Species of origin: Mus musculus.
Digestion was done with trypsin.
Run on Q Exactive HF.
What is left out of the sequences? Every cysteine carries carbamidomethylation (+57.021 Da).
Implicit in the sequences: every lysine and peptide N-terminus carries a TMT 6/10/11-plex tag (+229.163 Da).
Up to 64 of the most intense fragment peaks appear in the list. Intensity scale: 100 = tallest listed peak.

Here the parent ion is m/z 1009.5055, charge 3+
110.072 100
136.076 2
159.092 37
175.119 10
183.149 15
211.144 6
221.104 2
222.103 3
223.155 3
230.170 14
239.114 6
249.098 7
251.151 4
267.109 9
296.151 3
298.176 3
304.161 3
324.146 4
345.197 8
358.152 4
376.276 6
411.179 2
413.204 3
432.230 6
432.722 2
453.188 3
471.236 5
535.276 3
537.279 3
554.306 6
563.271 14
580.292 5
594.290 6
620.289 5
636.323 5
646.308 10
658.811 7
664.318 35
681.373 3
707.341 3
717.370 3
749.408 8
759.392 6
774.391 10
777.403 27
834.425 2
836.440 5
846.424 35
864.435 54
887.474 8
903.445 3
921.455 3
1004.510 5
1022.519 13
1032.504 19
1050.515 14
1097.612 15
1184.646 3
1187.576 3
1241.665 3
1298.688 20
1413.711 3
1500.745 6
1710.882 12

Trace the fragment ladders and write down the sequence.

The precursor appears at m/z 1009.5055 with charge 3+; its neutral mass is 3025.495 Da.

y ladder, starting at 19.018 for water plus a proton, read from the C-terminus:
y1 175.119: +156.101 = R
y2 304.161: +129.042 = E
y4 554.306: +250.145 = a gap that fits H + L/I (order open)
y5 717.370: +163.064 = Y
y6 774.391: +57.021 = G
y7 887.474: +113.083 = L/I
y9 1097.612: +210.138 = a gap that fits L/I + P (order open)
y10 1184.646: +87.034 = S
y11 1241.665: +57.019 = G
y12 1298.688: +57.023 = G
y13 1413.711: +115.023 = D
y14 1500.745: +87.034 = S
y16 1710.882: +210.137 = a gap that fits L/I + P (order open)
Interval from the last y ion to the full peptide (MH+): 1315.62 = a gap of unknown composition

From a start of one proton (1.007), the b ions read from the N-terminal end:
b1 345.197: +344.190 = D with the terminal +229.16
b2 432.230: +87.033 = S
b3 563.271: +131.041 = M
b4 664.318: +101.047 = T
b5 777.403: +113.085 = L/I
b6 864.435: +87.032 = S
b7 1050.515: +186.080 = W
b8 1187.576: +137.061 = H

b 1187.576 plus y 1710.882 differs from the neutral mass plus two protons by 129.05 = E

From these steps alone: DSMTLSWHE[210.137]SDGGS[210.138]LGY[250.145]ER. Leu and Ile weigh the same, so both are written L.

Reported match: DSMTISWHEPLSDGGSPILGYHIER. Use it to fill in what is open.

The gap of 210.137 is PL, calculated 210.137.
The gap of 210.138 is PI, calculated 210.137.
The gap of 250.145 is HI, calculated 250.143.
Calculated mass 3025.481 Da; observed 3025.495 Da.

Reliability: 99%
Marked peaks: 110.072 is H immonium; 136.076 is Y immonium; 159.092 is W immonium; 175.119 is y1; 183.149 is internal PL-CO; 211.144 is internal PL; 223.155 is internal HI-CO; 230.170 is intact tag; 239.114 is internal HE-CO; 249.098 is internal HE-H2O; 251.151 is internal HI; 267.109 is internal HE; 296.151 is internal WH-CO; 298.176 is internal PLS; 304.161 is y2; 324.146 is internal WH; 345.197 is b1; 358.152 is internal GYH; 411.179 is internal SWH; 413.204 is internal PLSD; 432.230 is b2; 453.188 is internal WHE; 471.236 is internal LGYH; 535.276 is a3; 537.279 is y4-NH3; 554.306 is y4; 563.271 is b3; 594.290 is b8 2+; 636.323 is a4; 646.308 is b4-H2O; 658.811 is b9 2+; 664.318 is b4; 681.373 is internal PILGYH; 707.341 is b10 2+; 717.370 is y5; 749.408 is a5; 759.392 is b5-H2O; 774.391 is y6; 777.403 is b5; 836.440 is a6; 846.424 is b6-H2O; 864.435 is b6; 887.474 is y7; 1022.519 is a7; 1032.504 is b7-H2O; 1050.515 is b7; 1097.612 is y9; 1184.646 is y10; 1187.576 is b8; 1241.665 is y11; 1298.688 is y12; 1413.711 is y13; 1500.745 is y14; 1710.882 is y16